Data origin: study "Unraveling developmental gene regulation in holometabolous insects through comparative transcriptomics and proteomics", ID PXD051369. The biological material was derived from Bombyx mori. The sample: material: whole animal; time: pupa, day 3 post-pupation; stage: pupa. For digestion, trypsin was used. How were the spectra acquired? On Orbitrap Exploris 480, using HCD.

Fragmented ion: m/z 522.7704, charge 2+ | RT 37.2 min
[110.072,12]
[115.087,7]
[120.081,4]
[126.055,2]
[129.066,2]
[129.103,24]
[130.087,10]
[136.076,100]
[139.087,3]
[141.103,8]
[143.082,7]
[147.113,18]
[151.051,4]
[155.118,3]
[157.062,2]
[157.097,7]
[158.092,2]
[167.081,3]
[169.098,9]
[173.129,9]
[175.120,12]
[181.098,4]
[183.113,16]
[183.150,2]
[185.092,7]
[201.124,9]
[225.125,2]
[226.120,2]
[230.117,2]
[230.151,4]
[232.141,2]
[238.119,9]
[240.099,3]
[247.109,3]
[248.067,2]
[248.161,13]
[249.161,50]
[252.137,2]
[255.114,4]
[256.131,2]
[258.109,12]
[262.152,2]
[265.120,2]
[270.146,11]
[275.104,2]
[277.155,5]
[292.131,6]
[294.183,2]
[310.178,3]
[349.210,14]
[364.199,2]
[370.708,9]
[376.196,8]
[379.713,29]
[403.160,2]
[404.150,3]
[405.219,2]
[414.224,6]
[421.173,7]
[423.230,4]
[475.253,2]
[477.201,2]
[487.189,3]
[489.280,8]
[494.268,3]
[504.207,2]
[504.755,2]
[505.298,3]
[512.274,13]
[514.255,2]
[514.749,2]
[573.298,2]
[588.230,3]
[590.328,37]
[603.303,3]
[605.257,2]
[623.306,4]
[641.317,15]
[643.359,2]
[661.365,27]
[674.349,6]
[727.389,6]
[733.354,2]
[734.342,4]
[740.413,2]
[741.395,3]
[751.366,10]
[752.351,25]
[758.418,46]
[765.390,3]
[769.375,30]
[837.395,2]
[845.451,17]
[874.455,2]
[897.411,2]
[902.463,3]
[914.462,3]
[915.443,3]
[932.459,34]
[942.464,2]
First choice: AADLAQAAADK
Confidence: highly likely, 90%
Mods: none; Calculated monoisotopic mass: 1043.5247 Da; Share of listed intensity explained: 11%; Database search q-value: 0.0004; Neutral mass: 1043.526 Da
Peaks accounted for: 147.11 y1+ | 475.25 y5+ | 674.35 y7+ | 902.46 y9+ | 143.08 b2+ | 258.11 b3+ | 129.10 y1-H2O+ | 130.09 y1-NH3+ | 240.10 b3-H2O+ | 765.39 b9-H2O+ | 115.09 a2+ | 230.12 a3+ | 514.26 p-NH3++
Probable second peptide in the scan: LYQEYTTK (2+, m/z 523.26): 248.16 y2+ | 277.16 b2+ | 349.21 y3+ | 512.27 y4+ | 641.32 y5+ | 769.38 y6+